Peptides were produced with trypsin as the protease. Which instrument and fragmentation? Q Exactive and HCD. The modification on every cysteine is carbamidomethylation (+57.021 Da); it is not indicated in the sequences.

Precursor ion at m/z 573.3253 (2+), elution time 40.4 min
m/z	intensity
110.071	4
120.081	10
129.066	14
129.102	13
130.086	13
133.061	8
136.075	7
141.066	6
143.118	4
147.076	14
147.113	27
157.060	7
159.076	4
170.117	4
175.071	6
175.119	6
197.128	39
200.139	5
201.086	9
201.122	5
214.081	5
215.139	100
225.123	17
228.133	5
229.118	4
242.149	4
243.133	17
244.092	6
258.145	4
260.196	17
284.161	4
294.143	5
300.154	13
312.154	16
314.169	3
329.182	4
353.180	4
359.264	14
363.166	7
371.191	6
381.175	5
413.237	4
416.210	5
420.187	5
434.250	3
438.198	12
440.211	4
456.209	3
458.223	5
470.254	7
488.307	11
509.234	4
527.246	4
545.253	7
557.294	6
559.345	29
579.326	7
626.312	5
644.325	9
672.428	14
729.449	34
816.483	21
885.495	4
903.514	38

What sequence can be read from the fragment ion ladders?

The uncharged mass of the precursor at m/z 573.3253 (2+) is 1144.636 Da.

Reading from the C-terminal end, the y series starts at water plus a proton (19.018):
y1 147.113: +128.095 = K
y2 260.196: +113.083 = L/I
y3 359.264: +99.068 = V
y4 488.307: +129.043 = E
y5 559.345: +71.038 = A
y6 672.428: +113.083 = L/I
y7 729.449: +57.021 = G
y8 816.483: +87.034 = S
y9 903.514: +87.031 = S
From the final y ion to the full peptide (MH+): 242.13 = perhaps E + L/I, or K + N (order unknown)

Combined: {242.13}SSGLAEVLK. These steps give only the mass of each gap. Each L may be isoleucine.

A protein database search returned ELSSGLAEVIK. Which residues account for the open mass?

EL accounts for the 242.13 gap (calc. 242.127).
Peptide mass: 1144.634 Da (calculated).

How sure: firm
Assigned peaks: a2 at 215.139 | y9 at 903.514 | y7 at 729.449 | y5 at 559.345 | y1 at 147.113 | y8 at 816.483 | b2-H2O at 225.123 | y2 at 260.196 | b2 at 243.133 | b3-H2O at 312.154 | y6 at 672.428 | y3 at 359.264 | internal SS-CO at 147.076 | internal AEV at 300.154 | y1-H2O at 129.102 | y1-NH3 at 130.086 | y4 at 488.307 | internal AE at 201.086 | internal SS-H2O at 157.060 | internal SS at 175.071 | internal GLAE at 371.191 | internal LS at 201.122 | internal LAEV at 413.237 | internal GLA at 242.149 | internal SGL at 258.145 | internal SGLA at 329.182 | internal EV at 229.118 | y9-H2O at 885.495 | b5-H2O at 456.209 | internal LAE at 314.169